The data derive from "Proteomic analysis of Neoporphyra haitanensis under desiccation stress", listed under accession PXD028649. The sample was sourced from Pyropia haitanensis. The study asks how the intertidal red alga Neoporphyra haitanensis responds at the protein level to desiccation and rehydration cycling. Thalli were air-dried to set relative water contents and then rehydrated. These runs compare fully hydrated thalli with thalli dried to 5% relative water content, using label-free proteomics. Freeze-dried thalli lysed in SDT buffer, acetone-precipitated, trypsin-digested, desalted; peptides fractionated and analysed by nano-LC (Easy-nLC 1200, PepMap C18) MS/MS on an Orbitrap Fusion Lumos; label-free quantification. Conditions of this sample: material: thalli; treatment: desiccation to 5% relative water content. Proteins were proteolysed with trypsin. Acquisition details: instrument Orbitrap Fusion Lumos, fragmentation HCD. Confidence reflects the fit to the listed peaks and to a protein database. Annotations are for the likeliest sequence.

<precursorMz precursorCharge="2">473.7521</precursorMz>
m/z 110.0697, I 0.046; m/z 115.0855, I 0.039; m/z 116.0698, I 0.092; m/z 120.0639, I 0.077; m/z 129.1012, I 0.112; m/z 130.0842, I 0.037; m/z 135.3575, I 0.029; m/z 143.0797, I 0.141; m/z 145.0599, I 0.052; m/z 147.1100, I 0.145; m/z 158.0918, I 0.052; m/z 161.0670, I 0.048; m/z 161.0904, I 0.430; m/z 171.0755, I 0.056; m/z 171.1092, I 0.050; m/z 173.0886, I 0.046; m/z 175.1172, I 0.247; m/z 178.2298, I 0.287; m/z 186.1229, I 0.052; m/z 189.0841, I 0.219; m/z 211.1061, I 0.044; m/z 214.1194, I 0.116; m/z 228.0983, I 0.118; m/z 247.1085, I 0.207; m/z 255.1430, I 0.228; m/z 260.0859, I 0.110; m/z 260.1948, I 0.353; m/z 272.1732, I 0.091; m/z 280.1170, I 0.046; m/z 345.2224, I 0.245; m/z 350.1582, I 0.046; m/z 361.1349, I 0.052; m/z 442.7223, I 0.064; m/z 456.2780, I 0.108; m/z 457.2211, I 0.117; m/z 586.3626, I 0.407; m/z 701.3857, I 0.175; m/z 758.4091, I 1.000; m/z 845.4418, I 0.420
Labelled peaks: 175.1172 [y1], 345.2224 [y3], 586.3626 [y5], 701.3857 [y6], 758.4091 [y7], 845.4418 [y8], 189.0841 [b2], 361.1349 [b4], 158.0918 [y1-NH3], 171.0755 [b2-H2O], 228.0983 [b3-H2O], 161.0904 [a2], 145.0599 [internal SG], 260.0859 [internal SGD]
Leading candidate: TSGDLQGLR
Assignment confidence: secure, 99%
Alternative assignments: -
Formula: C38H67N13O15
Cleavages seen: 6 of 8
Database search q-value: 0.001
Precursor neutral mass: 945.490 Da
Stretches of unproven order: L5-Q6, G7-L8